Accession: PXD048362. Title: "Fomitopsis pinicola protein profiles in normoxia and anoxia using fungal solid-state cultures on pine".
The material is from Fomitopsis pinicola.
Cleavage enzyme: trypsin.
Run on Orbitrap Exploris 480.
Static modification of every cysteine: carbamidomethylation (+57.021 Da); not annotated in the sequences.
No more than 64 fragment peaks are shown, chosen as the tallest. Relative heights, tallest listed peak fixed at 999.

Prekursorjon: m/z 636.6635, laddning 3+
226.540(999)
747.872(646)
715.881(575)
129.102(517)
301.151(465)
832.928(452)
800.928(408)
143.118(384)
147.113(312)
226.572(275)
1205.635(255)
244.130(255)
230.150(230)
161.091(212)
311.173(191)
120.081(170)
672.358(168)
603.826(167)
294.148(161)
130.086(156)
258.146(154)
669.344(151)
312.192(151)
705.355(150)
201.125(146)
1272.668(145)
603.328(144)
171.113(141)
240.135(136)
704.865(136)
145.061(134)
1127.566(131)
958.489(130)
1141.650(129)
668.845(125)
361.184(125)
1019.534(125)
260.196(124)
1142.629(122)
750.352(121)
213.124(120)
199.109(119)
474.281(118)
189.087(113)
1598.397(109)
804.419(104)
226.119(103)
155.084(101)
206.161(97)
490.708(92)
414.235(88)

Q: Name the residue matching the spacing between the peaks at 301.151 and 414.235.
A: The peaks are 113.084 apart, matching leucine or isoleucine (L/I) with residue mass 113.084.

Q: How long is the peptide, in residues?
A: Residues: 18.

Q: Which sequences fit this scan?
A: {"SGVGISAMSVLRPDLMM[Oxidation]K": "95%"}

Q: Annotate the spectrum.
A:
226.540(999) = unknown
747.872(646) = y13++
715.881(575) = y13-CH4SO++
129.102(517) = y1-H2O
301.151(465) = b4
832.928(452) = y15++
800.928(408) = y15-CH4SO++
143.118(384) = unknown
147.113(312) = y1
226.572(275) = unknown
1205.635(255) = y10
244.130(255) = b3
230.150(230) = y2-CH4SO
161.091(212) = unknown
311.173(191) = unknown
120.081(170) = unknown
672.358(168) = unknown
603.826(167) = y10++ 13C
294.148(161) = y2
130.086(156) = y1-NH3
258.146(154) = internal GIS
669.344(151) = y11++ 13C
312.192(151) = unknown
705.355(150) = unknown
201.125(146) = unknown
1272.668(145) = unknown
603.328(144) = y10++
171.113(141) = unknown
240.135(136) = internal GIS-H2O
704.865(136) = unknown
145.061(134) = b2
1127.566(131) = unknown
958.489(130) = unknown
1141.650(129) = unknown
668.845(125) = y11++
361.184(125) = unknown
1019.534(125) = y8
260.196(124) = unknown
1142.629(122) = unknown
750.352(121) = y6
213.124(120) = unknown
199.109(119) = unknown
474.281(118) = unknown
189.087(113) = unknown
1598.397(109) = unknown
804.419(104) = y14++
226.119(103) = b3-H2O
155.084(101) = unknown
206.161(97) = unknown
490.708(92) = unknown
414.235(88) = b5